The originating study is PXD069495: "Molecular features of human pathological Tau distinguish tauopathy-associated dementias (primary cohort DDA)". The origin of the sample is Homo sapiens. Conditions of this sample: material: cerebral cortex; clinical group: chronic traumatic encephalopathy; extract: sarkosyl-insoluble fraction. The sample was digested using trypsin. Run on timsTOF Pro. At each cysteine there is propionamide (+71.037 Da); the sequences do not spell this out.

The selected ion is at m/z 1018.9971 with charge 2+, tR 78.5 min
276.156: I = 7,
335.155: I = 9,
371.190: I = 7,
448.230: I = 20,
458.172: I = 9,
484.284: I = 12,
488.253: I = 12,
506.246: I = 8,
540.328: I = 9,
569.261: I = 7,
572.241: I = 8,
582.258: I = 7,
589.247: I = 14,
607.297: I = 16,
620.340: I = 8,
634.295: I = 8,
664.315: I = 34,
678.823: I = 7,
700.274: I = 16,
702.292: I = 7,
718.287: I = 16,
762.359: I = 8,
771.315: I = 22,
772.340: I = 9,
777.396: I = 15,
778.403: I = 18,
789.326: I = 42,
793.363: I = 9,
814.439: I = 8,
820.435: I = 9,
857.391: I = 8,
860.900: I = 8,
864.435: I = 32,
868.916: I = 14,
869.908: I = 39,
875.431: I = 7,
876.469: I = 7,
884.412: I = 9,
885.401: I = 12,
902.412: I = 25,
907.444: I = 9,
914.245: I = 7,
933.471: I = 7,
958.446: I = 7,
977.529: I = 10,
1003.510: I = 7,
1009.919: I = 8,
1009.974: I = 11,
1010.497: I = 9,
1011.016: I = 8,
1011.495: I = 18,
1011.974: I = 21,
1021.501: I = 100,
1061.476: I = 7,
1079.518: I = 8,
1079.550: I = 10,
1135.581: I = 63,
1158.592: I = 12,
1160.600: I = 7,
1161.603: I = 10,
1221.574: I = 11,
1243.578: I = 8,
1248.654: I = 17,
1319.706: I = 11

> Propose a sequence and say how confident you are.
SASDDLEALGTLSLGTTEEK (prob. 0.99)

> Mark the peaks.
y11 (1135.581); b8 (789.326); y6 (664.315); y8 (864.435); b9 (902.412); b8-H2O (771.315); y12 (1248.654); b7 (718.287); b7-H2O (700.274); y5 (607.297); y7 (777.396); b6 (589.247); y13 (1319.706); y9 (977.529); b9-H2O (884.412); prec-NH3^2+ (1010.497); y4 (506.246); y2 (276.156)

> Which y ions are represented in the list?
y2, y4, y5, y6, y7, y8, y9, y11, y12 and y13.

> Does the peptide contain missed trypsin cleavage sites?
No site was missed.

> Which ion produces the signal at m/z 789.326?
m/z 789.326 is assigned as b8, that is, the first 8 residues (SASDDLEA), charge 1+.

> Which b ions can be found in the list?
b6, b7, b8 and b9.